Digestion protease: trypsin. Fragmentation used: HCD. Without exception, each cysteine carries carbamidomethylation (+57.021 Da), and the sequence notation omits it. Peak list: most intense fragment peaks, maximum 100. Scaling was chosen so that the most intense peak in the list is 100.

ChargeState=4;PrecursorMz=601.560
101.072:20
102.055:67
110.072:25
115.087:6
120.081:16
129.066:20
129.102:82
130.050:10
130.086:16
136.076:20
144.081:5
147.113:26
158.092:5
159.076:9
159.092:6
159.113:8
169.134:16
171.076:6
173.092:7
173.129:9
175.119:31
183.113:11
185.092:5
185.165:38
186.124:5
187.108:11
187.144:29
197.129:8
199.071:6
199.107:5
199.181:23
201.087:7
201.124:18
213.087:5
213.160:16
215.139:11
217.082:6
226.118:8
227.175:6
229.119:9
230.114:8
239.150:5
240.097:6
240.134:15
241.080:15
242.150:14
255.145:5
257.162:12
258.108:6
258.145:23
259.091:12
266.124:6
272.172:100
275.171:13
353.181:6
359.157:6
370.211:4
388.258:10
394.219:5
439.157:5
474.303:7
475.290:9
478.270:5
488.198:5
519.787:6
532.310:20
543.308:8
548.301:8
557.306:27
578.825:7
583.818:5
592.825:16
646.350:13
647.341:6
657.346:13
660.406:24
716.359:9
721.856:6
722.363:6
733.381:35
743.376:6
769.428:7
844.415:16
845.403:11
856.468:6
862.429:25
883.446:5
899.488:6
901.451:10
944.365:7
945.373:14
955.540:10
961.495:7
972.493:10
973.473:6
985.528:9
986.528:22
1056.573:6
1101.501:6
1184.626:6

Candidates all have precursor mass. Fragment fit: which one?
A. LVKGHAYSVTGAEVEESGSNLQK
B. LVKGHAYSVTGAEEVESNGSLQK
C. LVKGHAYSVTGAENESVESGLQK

B, LVKGHAYSVTGAEEVESNGSLQK. For the b and y ions, the match counts are 16 for A, 20 for B and 14 for C.

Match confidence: near certain
Peaks accounted for: 129.102 = y1-H2O; 102.055 = immonium E; 185.165 = a2; 733.381 = y7; 557.306 = b11^2; 147.113 = y1; 862.429 = y8; 110.072 = immonium H; 258.145 = y2-NH3; 101.072 = immonium Q; 532.310 = y5; 136.076 = immonium Y; 213.160 = b2; 844.415 = y8-H2O; 592.825 = b12^2; 130.086 = y1-NH3; 275.171 = y2; 657.346 = b13^2; 646.350 = y6; 257.162 = y2-H2O; 845.403 = y8-NH3; 955.540 = b9; 388.258 = y3; 716.359 = y7-NH3; 475.290 = y4; 548.301 = b11-H2O^2; 230.114 = internal-TGA; 961.495 = y9; 769.428 = b7; 856.468 = b8; 1056.573 = b10; 722.363 = b14^2+i; 359.157 = internal-TGAE; 1184.626 = b12; 266.124 = internal-GHA; 519.787 = b10-H2O^2; 721.856 = b14^2; 240.097 = internal-GAE-H2O; 258.108 = internal-GAE; 478.270 = b9^2; 583.818 = b12-H2O^2; 394.219 = internal-KGHA